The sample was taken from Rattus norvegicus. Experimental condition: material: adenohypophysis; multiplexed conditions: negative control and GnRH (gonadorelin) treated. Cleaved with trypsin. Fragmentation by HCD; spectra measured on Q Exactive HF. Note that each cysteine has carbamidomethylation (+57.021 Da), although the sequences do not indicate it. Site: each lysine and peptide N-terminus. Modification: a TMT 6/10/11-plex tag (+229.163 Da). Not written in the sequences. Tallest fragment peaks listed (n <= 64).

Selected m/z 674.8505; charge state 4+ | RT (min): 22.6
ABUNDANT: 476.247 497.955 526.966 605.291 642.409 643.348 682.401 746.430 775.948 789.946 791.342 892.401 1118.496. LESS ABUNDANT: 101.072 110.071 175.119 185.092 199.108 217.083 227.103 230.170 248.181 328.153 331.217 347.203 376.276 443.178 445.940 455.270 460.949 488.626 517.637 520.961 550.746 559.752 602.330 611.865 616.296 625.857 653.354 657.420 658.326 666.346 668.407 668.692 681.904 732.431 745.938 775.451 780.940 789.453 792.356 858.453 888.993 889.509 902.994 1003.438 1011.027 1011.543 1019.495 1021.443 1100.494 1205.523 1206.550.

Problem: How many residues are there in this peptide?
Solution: 19 residues.

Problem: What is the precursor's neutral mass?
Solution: Result 2695.373 Da; calc: (m/z − 1.00728) × 4.

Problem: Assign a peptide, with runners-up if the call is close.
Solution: KRPYCSIQSPETDAEEATR
Conf.: secure, 99%

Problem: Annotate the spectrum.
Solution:
101.072	imm. Q
175.119	y1
185.092	SP internal
199.108	PE-CO internal
217.083	TD internal
227.103	PE internal
230.170	intact tag
328.153	PET internal
347.203	y3
443.178	PETD internal
455.270	b7+++
476.247	y4
497.955	b8+++
526.966	b9+++
550.746	y10-H2O++
559.752	y10++
602.330	b11+++
605.291	y5
625.857	b6++
682.401	b7++
746.430	b8++
780.940	b9-H2O++
789.946	b9++
892.401	y8
902.994	b11++
1003.438	y9-H2O
1011.027	b13++
1021.443	y9
1100.494	y10-H2O
1118.496	y10
1205.523	y11

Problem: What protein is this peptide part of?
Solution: General transcription factor 3C polypeptide 1 (Gtf3c1, Q63505), residues 1859 to 1877.

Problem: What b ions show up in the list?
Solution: b6, b7, b8, b9, b11 and b13.